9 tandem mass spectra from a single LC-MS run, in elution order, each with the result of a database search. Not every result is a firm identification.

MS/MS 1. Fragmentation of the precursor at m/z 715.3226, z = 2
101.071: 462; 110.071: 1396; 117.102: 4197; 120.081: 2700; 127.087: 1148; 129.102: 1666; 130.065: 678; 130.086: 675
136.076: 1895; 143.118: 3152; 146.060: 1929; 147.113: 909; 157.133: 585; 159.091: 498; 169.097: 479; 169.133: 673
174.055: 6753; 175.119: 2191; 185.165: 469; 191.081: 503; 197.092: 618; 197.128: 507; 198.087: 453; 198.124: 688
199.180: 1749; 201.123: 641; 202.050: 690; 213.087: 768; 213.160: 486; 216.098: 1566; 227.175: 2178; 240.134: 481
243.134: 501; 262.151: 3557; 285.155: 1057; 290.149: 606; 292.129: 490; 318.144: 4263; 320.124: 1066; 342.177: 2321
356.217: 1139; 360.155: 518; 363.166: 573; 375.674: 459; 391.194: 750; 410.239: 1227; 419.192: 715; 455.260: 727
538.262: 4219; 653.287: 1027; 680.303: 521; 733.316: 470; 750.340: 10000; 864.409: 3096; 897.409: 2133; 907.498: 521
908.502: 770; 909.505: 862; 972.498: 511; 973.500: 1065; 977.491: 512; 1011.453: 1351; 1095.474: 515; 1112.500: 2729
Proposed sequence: no confident match
Observed mass: 1428.631 Da

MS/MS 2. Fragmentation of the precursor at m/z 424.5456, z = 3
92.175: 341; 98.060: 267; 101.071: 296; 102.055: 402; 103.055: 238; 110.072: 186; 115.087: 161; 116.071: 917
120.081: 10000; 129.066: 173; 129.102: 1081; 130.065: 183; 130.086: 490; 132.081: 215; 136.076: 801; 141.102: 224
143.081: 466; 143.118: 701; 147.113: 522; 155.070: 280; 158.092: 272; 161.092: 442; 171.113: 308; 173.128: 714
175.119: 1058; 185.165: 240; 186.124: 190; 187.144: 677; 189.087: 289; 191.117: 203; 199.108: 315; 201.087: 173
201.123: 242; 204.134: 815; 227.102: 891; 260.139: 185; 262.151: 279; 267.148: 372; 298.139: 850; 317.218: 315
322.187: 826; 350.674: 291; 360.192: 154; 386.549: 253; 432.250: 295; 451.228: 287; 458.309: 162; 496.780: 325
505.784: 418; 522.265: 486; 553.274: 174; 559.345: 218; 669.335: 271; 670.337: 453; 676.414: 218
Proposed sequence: not identified
Observed mass: 1270.615 Da

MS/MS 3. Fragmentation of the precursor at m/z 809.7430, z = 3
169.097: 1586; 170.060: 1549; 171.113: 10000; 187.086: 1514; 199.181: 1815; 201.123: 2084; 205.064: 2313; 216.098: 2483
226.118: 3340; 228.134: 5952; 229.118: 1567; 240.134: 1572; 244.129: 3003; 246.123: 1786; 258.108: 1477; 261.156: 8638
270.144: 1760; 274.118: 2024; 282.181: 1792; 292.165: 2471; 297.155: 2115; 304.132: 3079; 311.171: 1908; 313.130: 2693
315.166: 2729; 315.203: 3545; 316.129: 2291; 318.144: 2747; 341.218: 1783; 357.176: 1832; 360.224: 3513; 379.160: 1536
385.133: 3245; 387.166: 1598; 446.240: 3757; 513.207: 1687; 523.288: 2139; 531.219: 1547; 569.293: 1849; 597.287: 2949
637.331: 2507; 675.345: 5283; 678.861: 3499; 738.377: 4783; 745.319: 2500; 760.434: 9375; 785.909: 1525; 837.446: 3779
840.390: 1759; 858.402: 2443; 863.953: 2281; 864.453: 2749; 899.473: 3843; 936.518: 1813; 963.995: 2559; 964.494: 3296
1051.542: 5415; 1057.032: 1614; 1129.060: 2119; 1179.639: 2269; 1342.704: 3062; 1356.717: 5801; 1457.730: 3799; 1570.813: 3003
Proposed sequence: unknown
Observed mass: 2426.207 Da

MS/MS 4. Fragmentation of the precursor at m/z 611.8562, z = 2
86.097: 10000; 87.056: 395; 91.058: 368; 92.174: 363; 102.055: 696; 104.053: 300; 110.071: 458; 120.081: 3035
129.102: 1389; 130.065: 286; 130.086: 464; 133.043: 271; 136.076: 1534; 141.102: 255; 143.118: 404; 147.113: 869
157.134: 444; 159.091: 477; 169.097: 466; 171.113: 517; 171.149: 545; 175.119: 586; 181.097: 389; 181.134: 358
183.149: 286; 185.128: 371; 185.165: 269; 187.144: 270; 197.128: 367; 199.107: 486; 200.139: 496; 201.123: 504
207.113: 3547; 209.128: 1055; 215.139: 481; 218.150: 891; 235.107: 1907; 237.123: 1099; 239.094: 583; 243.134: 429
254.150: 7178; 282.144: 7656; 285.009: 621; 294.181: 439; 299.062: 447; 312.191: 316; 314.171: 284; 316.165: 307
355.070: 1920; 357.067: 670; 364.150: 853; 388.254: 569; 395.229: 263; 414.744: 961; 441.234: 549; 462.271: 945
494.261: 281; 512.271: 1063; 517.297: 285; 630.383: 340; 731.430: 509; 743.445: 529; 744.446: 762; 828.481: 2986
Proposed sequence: not identified
Observed mass: 1221.698 Da

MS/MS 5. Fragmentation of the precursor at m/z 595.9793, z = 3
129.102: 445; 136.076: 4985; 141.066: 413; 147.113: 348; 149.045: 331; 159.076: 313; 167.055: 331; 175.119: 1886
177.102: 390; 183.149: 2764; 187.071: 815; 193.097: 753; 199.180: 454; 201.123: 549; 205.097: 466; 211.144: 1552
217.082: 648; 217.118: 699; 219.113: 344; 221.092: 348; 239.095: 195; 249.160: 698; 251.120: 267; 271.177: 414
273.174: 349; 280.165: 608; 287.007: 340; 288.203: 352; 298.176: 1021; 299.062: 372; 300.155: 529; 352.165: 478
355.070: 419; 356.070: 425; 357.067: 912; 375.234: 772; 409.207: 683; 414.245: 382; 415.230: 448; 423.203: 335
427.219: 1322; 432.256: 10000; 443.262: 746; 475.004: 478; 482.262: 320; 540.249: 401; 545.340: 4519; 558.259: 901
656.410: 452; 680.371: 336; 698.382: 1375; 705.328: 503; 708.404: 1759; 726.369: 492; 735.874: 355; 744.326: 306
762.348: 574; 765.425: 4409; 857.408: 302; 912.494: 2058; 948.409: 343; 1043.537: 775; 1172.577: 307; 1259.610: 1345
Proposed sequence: no confident match
Observed mass: 1784.916 Da

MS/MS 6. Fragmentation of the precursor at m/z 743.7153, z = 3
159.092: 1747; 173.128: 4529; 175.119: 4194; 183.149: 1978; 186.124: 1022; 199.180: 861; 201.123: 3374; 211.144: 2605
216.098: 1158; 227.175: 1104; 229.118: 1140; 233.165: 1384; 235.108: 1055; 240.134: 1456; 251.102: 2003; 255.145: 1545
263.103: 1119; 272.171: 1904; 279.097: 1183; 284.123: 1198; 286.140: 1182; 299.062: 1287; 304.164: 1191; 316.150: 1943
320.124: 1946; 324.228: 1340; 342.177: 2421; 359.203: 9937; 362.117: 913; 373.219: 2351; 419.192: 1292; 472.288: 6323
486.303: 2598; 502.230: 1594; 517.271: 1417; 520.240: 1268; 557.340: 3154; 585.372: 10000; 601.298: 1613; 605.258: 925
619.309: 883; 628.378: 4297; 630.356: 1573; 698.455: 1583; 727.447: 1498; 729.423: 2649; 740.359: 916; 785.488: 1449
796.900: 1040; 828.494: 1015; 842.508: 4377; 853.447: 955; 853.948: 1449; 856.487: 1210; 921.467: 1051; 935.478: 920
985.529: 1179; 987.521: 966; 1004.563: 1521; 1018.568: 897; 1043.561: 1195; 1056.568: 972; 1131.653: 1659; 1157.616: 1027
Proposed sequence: no reliable match
Observed mass: 2228.124 Da

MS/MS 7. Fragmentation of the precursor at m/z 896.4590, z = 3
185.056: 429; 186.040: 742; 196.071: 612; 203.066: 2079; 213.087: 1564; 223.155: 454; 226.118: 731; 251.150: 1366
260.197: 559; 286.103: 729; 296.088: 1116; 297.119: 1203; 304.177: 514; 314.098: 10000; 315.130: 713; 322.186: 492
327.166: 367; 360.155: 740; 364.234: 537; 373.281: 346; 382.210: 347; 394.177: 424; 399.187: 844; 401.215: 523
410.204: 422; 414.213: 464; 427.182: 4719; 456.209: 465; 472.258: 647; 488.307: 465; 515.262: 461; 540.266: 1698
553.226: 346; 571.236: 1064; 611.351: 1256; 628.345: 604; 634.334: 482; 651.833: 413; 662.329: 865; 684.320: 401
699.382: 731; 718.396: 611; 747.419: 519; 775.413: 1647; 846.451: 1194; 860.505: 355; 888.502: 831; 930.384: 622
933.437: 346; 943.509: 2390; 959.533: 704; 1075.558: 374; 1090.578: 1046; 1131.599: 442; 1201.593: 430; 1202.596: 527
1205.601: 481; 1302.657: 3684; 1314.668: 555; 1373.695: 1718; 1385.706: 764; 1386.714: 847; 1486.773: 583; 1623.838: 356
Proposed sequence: no peptide assigned
Observed mass: 2686.355 Da

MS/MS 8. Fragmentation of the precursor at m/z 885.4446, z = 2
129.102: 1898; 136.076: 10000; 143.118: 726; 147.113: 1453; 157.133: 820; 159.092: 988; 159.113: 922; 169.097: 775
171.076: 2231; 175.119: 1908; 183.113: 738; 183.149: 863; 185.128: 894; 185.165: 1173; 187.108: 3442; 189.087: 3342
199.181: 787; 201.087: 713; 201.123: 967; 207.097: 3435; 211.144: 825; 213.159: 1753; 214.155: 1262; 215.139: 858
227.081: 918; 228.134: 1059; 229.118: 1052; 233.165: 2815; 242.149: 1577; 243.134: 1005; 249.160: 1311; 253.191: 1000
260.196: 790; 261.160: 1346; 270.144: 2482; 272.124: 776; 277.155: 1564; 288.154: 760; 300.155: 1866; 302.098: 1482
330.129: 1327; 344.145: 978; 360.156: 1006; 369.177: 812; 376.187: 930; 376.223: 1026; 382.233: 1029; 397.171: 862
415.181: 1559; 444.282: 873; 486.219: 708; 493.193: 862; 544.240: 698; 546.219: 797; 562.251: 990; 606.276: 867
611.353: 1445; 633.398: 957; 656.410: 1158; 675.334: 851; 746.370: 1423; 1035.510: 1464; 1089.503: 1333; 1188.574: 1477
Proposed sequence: unidentified
Observed mass: 1768.875 Da

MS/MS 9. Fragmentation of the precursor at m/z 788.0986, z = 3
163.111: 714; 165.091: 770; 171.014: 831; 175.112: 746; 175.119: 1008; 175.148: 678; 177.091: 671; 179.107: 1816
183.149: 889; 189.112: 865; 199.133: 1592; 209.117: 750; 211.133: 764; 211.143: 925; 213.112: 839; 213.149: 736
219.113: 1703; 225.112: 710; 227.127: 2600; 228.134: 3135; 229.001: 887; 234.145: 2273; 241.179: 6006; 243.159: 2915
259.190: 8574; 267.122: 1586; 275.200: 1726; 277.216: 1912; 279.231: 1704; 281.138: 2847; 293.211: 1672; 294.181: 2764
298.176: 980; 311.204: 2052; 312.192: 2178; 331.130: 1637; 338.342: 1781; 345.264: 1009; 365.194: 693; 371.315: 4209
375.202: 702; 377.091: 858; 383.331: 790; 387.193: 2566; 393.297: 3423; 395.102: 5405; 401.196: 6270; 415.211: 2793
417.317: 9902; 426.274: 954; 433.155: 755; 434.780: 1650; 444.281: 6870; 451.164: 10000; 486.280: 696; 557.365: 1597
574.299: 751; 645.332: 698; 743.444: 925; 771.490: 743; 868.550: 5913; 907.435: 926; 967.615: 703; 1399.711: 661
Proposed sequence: no reliable match
Observed mass: 2361.274 Da

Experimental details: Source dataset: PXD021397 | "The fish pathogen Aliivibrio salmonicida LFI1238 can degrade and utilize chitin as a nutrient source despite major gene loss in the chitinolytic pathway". Species sampled: Aliivibrio salmonicida LFI1238. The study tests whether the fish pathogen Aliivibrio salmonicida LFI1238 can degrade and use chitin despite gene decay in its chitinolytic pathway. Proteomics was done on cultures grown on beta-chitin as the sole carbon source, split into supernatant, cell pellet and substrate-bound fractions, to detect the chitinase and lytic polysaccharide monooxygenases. Sample conditions: strain: LFI1238; medium: minimal medium with 1% beta-chitin as sole carbon source; time: mid-exponential phase. The proteins underwent trypsin digestion. MS2 spectra: HCD, acquired on Q Exactive.